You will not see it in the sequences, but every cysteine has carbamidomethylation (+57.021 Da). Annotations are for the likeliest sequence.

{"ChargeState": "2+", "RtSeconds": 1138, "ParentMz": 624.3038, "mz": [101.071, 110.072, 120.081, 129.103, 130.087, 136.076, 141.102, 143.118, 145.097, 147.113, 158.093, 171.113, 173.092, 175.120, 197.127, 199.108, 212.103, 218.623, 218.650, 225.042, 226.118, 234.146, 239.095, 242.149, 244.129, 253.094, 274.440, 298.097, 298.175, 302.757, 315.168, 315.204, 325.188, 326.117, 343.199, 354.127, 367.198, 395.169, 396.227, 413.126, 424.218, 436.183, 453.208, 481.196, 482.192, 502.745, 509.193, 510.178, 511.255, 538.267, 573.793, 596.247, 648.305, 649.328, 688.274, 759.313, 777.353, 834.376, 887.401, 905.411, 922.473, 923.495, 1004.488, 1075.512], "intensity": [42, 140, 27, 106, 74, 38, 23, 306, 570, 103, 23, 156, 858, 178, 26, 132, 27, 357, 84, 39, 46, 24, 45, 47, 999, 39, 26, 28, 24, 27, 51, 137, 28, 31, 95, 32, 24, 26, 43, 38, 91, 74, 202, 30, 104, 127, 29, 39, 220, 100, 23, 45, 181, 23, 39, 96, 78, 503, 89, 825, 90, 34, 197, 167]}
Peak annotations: 244.129 b3; 173.092 b2; 905.411 y9; 145.097 a2; 834.376 y8; 143.118 internal AV-CO; 511.255 y5; 453.208 y9(2+); 1004.488 y10; 648.305 y6; 1075.512 y11; 171.113 internal AV; 110.072 immonium H; 315.204 a4; 502.745 y10(2+); 129.103 y1-H2O; 147.113 y1; 538.267 y11(2+); 343.199 b4; 424.218 y4; 887.401 y9-H2O; 777.353 y7; 130.087 y1-NH3; 242.149 internal AAV; 226.118 b3-H2O; 396.227 b5-H2O; 136.076 immonium Y; 325.188 b4-H2O; 395.169 internal AGEH; 367.198 y3
Peptide call: TAAVAGEHSGGYK
Confidence: 0.99
Precursor error: -0.9 ppm; Share of listed intensity explained: 77%; Protein match: Levy, isoform A (levy, Q9W1N3); Location: 24-36

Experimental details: Sample source (organism): Drosophila melanogaster. The study examines how the CELF family RNA-binding protein Bruno 1 (Bru1) controls myofibril assembly, growth and maturation and a developmental splicing transition in Drosophila indirect flight muscle. Whole-proteome label-free mass spectrometry compared control (w1118) and bru1 mutant (bru1M2) flight muscle at 72 h after puparium formation and in 1-day adults, with 4 biological replicates per genotype, alongside mRNA-Seq. The sample: material: flight muscle. Digest: trypsin. Instrument: Q Exactive HF (fragmentation by HCD).